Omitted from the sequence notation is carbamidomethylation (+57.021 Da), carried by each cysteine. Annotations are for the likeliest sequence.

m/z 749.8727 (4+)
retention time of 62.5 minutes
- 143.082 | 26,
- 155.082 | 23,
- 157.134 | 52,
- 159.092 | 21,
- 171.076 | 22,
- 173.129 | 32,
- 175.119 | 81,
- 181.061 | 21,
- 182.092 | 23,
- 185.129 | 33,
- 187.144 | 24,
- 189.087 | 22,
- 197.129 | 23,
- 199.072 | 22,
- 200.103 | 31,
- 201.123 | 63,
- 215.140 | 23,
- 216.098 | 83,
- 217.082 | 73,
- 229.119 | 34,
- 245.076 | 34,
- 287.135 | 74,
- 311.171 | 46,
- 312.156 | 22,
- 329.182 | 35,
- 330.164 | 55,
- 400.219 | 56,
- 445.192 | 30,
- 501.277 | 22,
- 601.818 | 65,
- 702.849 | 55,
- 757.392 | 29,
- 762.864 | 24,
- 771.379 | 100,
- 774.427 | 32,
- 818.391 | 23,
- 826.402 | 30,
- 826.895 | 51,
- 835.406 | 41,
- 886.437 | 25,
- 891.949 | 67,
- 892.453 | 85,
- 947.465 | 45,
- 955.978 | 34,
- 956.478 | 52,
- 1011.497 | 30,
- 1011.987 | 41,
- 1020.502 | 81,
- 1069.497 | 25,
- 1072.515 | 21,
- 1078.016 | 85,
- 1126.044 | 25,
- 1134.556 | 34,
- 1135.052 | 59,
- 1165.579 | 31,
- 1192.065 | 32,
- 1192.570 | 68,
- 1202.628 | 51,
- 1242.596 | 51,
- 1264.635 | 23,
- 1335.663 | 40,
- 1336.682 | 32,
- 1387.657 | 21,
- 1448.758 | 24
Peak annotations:
| m/z | ion |
|---|---|
| 157.134 | internal AI-CO |
| 159.092 | imm W |
| 173.129 | a2 |
| 175.119 | y1 |
| 185.129 | internal AI |
| 187.144 | internal IT-CO |
| 189.087 | internal TD-CO |
| 197.129 | internal IT-H2O |
| 199.072 | internal TD-H2O |
| 200.103 | internal QA |
| 201.123 | b2 |
| 215.140 | internal IT |
| 216.098 | internal SQ |
| 217.082 | internal TD |
| 229.119 | internal DL |
| 245.076 | internal DE |
| 287.135 | internal SQA |
| 311.171 | b3-H2O |
| 312.156 | b3-NH3 |
| 329.182 | b3 |
| 330.164 | internal ITD |
| 400.219 | b4 |
| 445.192 | internal TDLD |
| 601.818 | y9^2 |
| 702.849 | y11^2 |
| 757.392 | y6-NH3 |
| 762.864 | y12-NH3^2 |
| 771.379 | y12^2 |
| 774.427 | y6 |
| 826.402 | y13-H2O^2 |
| 826.895 | y13-NH3^2 |
| 835.406 | y13^2 |
| 886.437 | y7-NH3 |
| 891.949 | y14^2 |
| 892.453 | y14^2 13C |
| 947.465 | y15-NH3^2 |
| 955.978 | y15^2 |
| 956.478 | y15^2 13C |
| 1011.497 | y16-H2O^2 |
| 1011.987 | y16-NH3^2 |
| 1020.502 | y16^2 |
| 1069.497 | b10-NH3 |
| 1072.515 | y8-NH3 |
| 1078.016 | y17^2 |
| 1126.044 | y18-NH3^2 |
| 1134.556 | y18^2 |
| 1135.052 | y18^2 13C |
| 1192.065 | y19^2 |
| 1192.570 | y19^2 13C |
| 1202.628 | y9 |
| 1242.596 | y20^2 |
| 1387.657 | y11-NH3 |
Putative peptide: LSQAITDLDEQLQHSDLWENETVRR
Confidence in the match: 99%
Alternatives: n/a
Theoretical neutral mass: 2995.4635 Da
Error: -0.6 ppm
Share of listed intensity explained: 88%
Protein's organism: Madurella mycetomatis
Precursor neutral mass: 2995.462 Da
Residues the ladder does not order: L1-S2, S15-D16, L17-E19, N20-R24

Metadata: Biological source: Madurella mycetomatis. Conditions of this sample: strain: MM55; material: mycelia; treatment: iron limitation; time: 7 days; medium: iron-deplete yeast nitrogen base with glucose and glutamine, pH 6.5; extract: SDS lysate, FASP tryptic digest. Digestion enzyme: trypsin. Recorded with HCD fragmentation (instrument: Q Exactive).